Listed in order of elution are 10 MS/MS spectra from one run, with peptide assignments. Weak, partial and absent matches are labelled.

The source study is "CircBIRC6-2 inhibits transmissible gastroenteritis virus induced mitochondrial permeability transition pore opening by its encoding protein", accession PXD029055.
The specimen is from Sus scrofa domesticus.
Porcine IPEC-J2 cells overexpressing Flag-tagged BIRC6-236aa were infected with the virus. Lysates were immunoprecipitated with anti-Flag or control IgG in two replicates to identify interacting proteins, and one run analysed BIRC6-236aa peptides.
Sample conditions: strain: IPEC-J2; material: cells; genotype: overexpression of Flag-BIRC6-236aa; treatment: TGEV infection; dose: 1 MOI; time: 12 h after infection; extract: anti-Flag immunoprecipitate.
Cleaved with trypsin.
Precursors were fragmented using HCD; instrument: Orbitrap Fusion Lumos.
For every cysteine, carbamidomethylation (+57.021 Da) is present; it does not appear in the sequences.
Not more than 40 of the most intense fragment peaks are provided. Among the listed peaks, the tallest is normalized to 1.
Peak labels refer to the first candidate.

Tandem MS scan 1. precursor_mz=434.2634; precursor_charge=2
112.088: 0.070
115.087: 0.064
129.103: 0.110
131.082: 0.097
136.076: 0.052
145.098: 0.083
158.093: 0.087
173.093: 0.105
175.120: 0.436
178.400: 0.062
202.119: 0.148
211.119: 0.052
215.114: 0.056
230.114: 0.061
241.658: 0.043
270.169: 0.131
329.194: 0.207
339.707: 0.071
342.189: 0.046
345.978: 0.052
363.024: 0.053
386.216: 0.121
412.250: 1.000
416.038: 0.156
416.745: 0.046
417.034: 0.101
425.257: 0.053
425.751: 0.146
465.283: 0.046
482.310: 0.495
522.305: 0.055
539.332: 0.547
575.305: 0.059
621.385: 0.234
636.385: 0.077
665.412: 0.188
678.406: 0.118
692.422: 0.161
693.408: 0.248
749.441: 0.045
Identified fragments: no ion series assigned
Assignment: no confident match

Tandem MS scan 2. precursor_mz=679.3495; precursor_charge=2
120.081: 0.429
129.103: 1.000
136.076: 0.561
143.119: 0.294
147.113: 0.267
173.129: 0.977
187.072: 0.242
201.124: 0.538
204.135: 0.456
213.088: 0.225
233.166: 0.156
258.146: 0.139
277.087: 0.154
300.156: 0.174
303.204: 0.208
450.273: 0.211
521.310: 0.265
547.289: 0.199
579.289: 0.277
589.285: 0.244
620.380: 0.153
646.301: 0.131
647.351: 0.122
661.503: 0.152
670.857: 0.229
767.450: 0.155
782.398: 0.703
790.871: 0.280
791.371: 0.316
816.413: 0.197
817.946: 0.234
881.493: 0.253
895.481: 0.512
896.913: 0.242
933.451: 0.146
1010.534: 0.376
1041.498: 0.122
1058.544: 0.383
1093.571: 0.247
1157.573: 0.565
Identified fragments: y1 at 147.113, y6 at 782.398, y7 at 895.481, y8 at 1058.544, b2 at 187.072, b3 at 300.156, y1-H2O at 129.103, imm Y at 136.076
Assignment: EGIYITEEIYK
Estimated probability: 0.50
Close rivals: EGLYITEEIYK (0.50)
Mass alone cannot separate the I and L versions.

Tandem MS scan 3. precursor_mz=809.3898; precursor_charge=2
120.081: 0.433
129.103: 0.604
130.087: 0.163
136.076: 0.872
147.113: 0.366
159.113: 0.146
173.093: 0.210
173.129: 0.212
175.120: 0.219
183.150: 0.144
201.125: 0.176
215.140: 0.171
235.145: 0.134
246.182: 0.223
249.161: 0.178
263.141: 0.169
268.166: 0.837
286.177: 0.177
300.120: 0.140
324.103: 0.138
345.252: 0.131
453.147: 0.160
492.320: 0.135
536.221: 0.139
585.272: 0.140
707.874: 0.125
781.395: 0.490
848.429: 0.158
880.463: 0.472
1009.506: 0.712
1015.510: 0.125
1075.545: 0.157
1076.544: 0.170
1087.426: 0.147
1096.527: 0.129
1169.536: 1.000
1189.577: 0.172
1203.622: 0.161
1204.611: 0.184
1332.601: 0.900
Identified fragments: y1 at 147.113, y2 at 246.182, y3 at 345.252, y4 at 492.320, y6 at 781.395, y7 at 880.463, y8 at 1009.506, y9 at 1169.536, y9^2 at 585.272, y10 at 1332.601, b2 at 173.093, b3 at 286.177, y1-H2O at 129.103, y1-NH3 at 130.087, b3-H2O at 268.166, int. TI at 215.140, int. YC at 324.103, int. YCE at 453.147, int. VCEF at 536.221, imm F at 120.081, imm Y at 136.076
Assignment: ATIYCEVCEFVVK
Estimated probability: 0.99
Precursor error: +4.4 ppm | Explained intensity: 74% | Bond coverage: 10 of 12

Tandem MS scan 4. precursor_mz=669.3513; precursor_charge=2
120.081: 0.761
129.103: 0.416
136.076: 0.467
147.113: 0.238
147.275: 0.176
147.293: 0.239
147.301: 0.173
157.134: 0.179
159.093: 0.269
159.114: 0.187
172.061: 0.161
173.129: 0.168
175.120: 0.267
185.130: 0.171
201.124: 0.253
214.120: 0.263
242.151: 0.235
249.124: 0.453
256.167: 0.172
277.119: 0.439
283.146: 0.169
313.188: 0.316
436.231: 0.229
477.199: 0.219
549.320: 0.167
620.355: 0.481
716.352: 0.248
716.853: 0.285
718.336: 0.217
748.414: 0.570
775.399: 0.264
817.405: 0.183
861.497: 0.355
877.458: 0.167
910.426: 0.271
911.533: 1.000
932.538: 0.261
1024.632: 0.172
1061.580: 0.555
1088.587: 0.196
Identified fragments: y1 at 175.120, y3 at 436.231, y4 at 549.320, y5 at 620.355, y6 at 748.414, y7 at 861.497, y8 at 932.538, y9 at 1061.580, b2 at 277.119, b4 at 477.199, a2 at 249.124, int. AL-CO at 157.134, int. AL at 185.130, int. LQ at 242.151, int. ALQ at 313.188, imm F at 120.081
Assignment: FEEALQAIFNR
Estimated probability: 0.99
Precursor error: +7.8 ppm | Explained intensity: 47% | Bond coverage: 8 of 10 | Species: Sus scrofa

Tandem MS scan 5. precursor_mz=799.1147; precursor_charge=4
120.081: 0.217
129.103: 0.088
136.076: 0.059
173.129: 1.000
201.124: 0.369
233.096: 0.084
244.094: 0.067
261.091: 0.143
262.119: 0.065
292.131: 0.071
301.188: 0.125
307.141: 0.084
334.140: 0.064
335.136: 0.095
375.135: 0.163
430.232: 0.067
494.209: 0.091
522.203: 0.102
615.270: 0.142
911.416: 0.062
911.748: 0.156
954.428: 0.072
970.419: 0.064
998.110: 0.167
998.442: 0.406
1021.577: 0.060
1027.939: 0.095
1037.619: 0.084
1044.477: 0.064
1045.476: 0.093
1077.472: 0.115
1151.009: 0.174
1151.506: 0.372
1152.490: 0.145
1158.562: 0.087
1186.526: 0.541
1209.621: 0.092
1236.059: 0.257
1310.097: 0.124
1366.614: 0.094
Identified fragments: no ion series assigned
Assignment: unassigned

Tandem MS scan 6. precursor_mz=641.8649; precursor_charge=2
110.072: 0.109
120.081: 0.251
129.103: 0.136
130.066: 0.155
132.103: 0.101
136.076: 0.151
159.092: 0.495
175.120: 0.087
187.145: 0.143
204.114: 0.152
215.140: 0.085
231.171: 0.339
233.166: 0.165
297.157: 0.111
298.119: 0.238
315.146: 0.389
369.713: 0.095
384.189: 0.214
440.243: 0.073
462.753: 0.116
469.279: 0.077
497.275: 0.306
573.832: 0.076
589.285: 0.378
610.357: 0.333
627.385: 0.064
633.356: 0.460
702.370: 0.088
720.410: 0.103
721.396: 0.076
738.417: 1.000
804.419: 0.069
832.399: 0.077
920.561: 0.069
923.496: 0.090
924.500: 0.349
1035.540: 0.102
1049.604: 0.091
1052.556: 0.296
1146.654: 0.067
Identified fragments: no ion series assigned
Assignment: no confident match

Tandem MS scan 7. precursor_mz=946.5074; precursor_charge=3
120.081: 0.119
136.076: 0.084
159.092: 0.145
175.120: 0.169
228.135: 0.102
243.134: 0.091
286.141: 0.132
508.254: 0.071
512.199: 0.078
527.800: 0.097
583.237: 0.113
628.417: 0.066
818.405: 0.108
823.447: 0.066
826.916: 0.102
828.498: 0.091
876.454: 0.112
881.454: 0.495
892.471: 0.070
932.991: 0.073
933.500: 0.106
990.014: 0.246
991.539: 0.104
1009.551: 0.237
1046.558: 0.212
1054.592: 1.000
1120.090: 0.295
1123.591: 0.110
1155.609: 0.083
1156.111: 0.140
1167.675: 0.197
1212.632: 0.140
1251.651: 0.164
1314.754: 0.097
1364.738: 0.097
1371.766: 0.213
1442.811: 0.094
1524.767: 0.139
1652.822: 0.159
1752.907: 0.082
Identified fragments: y1 at 175.120, y5 at 628.417, y7 at 828.498, y9 at 1054.592, y9^2 at 527.800, y10 at 1167.675, y11 at 1314.754, y12 at 1371.766, y13 at 1442.811, b8 at 823.447, b10 at 1009.551, b17^2 at 892.471, b10-H2O at 991.539, b16-H2O at 1652.822, b16-H2O^2 at 826.916, int. LN at 228.135, int. EL at 243.134, imm F at 120.081, imm Y at 136.076, imm W at 159.092
Assignment: GHAAPILYSVWAEAGFLPEAELLNLR
Estimated probability: 0.90
Precursor error: +3.2 ppm | Explained intensity: 52% | Bond coverage: 10 of 25
Another precursor seems to contribute: GDLENAFLNLVQCIQNKPLYFADR, 3+, precursor 946.82. Ions: b3 at 286.141, y4 at 508.254, y7 at 881.454, y9 at 1123.591, y10 at 1251.651, y11 at 1364.738, y12 at 1524.767

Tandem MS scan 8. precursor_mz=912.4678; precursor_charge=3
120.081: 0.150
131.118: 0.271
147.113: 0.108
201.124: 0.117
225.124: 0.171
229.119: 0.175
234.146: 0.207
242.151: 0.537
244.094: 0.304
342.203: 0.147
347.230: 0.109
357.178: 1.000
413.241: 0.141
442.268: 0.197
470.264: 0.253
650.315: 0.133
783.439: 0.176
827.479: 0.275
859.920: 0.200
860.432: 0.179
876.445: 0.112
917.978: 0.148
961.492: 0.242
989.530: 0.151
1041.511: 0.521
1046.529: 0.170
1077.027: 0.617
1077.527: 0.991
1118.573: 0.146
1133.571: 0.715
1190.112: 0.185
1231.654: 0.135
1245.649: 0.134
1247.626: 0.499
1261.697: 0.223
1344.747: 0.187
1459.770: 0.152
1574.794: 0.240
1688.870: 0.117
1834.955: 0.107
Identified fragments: y1 at 147.113, y2 at 234.146, y3 at 347.230, y7 at 876.445, y8 at 989.530, y9 at 1118.573, y10 at 1231.654, y11 at 1344.747, y12 at 1459.770, y13 at 1574.794, y15 at 1834.955, y15^2 at 917.978, y16^2 at 961.492, y17^2 at 1041.511, y18^2 at 1077.027, y19^2 at 1133.571, y20^2 at 1190.112, y21^2 at 1247.626, b2 at 242.151, b3 at 357.178, b4 at 470.264, b2-NH3 at 225.124, a4 at 442.268, int. LS at 201.124, int. DI at 229.119, int. QD at 244.094, int. DIL at 342.203, int. DILA at 413.241, imm F at 120.081, y18^2 13C at 1077.527
Assignment: IQDILACSFLDDLLELRDEELSK
Estimated probability: 0.99
Precursor error: +2.9 ppm | Explained intensity: 82% | Bond coverage: 17 of 22 | Species: Sus scrofa

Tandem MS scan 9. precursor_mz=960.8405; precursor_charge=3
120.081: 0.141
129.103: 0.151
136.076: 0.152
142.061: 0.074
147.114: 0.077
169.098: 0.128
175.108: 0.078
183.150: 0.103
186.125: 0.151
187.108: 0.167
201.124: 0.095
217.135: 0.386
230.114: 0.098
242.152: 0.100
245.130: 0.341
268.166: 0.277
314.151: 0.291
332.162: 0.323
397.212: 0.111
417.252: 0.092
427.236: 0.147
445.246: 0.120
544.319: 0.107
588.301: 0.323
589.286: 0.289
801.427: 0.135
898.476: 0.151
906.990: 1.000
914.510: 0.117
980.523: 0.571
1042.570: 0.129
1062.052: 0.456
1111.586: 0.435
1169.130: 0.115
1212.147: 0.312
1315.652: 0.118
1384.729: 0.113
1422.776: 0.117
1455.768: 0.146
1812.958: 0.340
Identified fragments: y1 at 147.114, y6 at 588.301, y8 at 801.427, y9 at 914.510, y10 at 1042.570, y13 at 1384.729, y14 at 1455.768, y17 at 1812.958, y17^2 at 906.990, y18^2 at 980.523, y19^2 at 1062.052, y20^2 at 1111.586, y1-H2O at 129.103, y17-NH3^2 at 898.476, a2 at 187.108, int. PA at 169.098, int. SI at 201.124, int. PF-CO at 217.135, int. QL at 242.152, int. PF at 245.130, int. PFS-H2O at 314.151, int. PFS at 332.162, int. PFSI at 445.246, int. PFSIV at 544.319, imm F at 120.081, imm Y at 136.076
Assignment: DVPFSIVYFPLFANLDQLGRPASGEK
Estimated probability: 0.90
Precursor error: +4.8 ppm | Explained intensity: 76% | Bond coverage: 11 of 25 | Species: Sus scrofa

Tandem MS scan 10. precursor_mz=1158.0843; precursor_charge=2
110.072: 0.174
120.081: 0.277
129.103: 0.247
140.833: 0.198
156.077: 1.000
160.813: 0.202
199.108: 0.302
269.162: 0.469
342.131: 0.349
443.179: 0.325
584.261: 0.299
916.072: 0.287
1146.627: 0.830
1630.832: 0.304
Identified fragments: y1 at 156.077, y2 at 269.162, y9 at 1146.627, b2 at 199.108, b4 at 443.179, int. PED at 342.131, int. PEDLE at 584.261, imm H at 110.072, imm F at 120.081
Assignment: TPEDLEENQILEDIFFILH
Estimated probability: 0.90
Precursor error: +7.4 ppm | Explained intensity: 76% | Bond coverage: 5 of 18